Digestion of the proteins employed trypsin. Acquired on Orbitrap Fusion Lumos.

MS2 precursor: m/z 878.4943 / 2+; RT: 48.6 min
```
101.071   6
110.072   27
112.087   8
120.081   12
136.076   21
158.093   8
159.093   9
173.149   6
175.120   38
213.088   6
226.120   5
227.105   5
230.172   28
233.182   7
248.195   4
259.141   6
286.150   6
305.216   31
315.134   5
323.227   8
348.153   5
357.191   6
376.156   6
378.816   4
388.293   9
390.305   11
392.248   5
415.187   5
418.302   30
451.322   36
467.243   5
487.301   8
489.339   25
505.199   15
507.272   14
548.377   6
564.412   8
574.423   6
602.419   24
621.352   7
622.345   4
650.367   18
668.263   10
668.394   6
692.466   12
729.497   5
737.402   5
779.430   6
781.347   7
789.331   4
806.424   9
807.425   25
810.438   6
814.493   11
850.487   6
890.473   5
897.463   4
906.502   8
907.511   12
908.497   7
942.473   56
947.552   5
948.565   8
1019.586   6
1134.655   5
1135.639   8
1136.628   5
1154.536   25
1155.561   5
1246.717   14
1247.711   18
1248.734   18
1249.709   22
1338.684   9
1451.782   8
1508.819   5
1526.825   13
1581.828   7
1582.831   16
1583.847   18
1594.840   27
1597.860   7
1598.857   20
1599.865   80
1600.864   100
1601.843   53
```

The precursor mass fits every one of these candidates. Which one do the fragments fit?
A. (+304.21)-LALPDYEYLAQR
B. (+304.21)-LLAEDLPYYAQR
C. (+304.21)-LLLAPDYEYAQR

Result: A, (+304.21)-LALPDYEYLAQR. Matches among the b and y ions: 10 for A, 6 for B and 5 for C.

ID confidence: 0.90
Annotation: 101.071 [imm(Q)], 112.087 [imm(R-NH3)], 136.076 [imm(Y)], 158.093 [y1-NH3], 175.120 [y1], 286.150 [y2-NH3], 305.216 [tag ion], 357.191 [y3-NH3], 390.305 [a1], 418.302 [b1], 487.301 [y4], 489.339 [b2], 505.199 [int(PDYE)], 574.423 [a3], 602.419 [b3], 650.367 [y5], 668.263 [int(PDYEY)], 781.347 [int(PDYEYL)], 814.493 [b5], 942.473 [y7], 1154.536 [y9], 1338.684 [y11]